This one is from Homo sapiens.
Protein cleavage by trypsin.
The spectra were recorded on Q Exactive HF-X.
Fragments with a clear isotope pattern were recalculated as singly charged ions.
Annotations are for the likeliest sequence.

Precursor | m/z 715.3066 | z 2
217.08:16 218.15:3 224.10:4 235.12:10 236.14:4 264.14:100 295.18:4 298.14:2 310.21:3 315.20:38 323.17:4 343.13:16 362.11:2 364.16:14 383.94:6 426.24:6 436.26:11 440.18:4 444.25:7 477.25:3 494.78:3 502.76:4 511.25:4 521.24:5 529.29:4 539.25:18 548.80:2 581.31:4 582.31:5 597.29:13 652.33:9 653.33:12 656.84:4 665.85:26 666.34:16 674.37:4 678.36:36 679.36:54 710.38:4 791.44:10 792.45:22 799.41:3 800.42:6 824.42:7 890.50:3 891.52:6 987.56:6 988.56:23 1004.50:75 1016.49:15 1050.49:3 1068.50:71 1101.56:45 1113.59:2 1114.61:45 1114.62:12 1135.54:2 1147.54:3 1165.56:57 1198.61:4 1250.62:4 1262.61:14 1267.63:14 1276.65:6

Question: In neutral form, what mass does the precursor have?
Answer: Result 1428.599 Da; calc: (m/z − 1.00728) × 2.

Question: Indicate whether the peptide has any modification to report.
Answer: Yes. Modification entry: phosphorylation on S1, oxidation on M5 and a heavy SILAC label on R12.

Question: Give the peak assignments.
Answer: 597.29 y5, 710.38 y6, 824.42 y7, 1068.50 y9, 1165.56 y10, 1262.61 y11, 362.11 b3, 1004.50 y9-CH4SO, 1101.56 y10-CH4SO, 1198.61 y11-CH4SO, 264.14 b3-H3PO4, 666.34 internal-PPPM[+15.9949]NL

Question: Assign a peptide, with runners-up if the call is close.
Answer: S[+79.9663]PPPM[+15.9949]NLGMNNR[+6.0201]
Match confidence: 99%